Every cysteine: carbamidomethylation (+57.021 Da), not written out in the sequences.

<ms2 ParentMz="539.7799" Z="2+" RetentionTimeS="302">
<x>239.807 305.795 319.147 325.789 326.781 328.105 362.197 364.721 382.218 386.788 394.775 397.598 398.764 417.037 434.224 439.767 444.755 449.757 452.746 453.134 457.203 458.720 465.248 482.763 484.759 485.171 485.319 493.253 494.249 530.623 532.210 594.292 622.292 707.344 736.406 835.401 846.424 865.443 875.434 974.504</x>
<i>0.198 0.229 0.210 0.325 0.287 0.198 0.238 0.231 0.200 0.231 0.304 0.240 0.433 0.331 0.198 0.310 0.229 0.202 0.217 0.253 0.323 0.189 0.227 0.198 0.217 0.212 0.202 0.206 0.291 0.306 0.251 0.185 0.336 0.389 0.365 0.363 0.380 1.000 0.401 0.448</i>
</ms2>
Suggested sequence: NVENHIQPK
Confidence: firm
Modifications: none | Mass error: -10.6 ppm | Backbone bonds with an ion: 6 of 8 | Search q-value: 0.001
Ions assigned: 736.406 y6; 865.443 y7; 482.763 y8 2+; 457.203 b4; 707.344 b6; 835.401 b7; 493.253 int NHIQ

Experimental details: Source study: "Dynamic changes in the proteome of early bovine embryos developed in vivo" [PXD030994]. Derived from Bos taurus. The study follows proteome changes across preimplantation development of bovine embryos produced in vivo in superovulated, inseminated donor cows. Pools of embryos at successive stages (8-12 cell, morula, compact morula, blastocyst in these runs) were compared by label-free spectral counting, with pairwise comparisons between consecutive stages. Sample details: strain: Holstein (donor dams); material: pooled embryos; setting: developed in vivo; time: blastocyst. Digestion enzyme: trypsin. These spectra were measured on timsTOF Pro.